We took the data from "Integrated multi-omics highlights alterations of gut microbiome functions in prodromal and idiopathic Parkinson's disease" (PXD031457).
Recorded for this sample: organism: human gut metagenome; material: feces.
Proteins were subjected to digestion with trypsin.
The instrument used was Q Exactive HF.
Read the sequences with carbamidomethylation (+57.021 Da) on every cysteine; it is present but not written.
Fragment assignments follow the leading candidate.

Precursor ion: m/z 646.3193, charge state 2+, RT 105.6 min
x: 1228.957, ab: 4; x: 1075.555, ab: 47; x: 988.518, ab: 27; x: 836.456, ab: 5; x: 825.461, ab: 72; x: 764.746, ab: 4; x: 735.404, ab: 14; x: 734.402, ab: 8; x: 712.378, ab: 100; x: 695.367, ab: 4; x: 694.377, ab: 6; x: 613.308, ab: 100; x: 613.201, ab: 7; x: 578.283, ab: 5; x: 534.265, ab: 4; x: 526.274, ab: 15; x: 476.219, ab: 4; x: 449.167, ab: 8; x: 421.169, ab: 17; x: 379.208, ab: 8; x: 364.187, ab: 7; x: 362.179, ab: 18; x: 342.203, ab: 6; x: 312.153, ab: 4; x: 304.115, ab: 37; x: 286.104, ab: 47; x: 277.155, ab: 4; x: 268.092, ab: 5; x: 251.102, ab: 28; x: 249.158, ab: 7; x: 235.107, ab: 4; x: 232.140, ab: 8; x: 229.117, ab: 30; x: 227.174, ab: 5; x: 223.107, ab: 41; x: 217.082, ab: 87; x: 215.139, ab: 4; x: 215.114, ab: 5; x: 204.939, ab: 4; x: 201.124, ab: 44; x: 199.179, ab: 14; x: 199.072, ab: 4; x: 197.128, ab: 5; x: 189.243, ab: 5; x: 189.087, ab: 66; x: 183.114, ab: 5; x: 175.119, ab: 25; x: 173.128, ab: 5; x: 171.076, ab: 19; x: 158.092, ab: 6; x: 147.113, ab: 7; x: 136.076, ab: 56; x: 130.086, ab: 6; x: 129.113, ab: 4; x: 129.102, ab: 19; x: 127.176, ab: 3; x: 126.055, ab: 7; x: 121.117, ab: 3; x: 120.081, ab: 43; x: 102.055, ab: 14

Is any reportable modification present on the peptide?
None to report.

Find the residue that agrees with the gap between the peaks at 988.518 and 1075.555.
Measured gap 87.037 versus residue mass 87.032: a match to serine (S).

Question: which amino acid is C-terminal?
Arginine, symbol R.

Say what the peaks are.
175.119 → y1 +R
232.140 → y2 +G
379.208 → y3 +F
526.274 → y4 +F
613.308 → y5 +S
712.378 → y6 +V
825.461 → y7 +L
988.518 → y8 +Y
1075.555 → y9 +S
217.082 → b2 +TD
304.115 → b3 +S
158.092 → y1-NH3
215.114 → y2-NH3
362.179 → y3-NH3
199.072 → b2-H2O
286.104 → b3-H2O
449.167 → b4-H2O
189.087 → a2
223.107 → internal SY-CO
235.107 → internal SF
249.158 → internal YL-CO
251.102 → internal SY
277.155 → internal YL
364.187 → internal SYL
120.081 → imm(F)
129.113 → imm(R)
136.076 → imm(Y)

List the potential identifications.
TDSYLVSFFGR
Match probability: 90%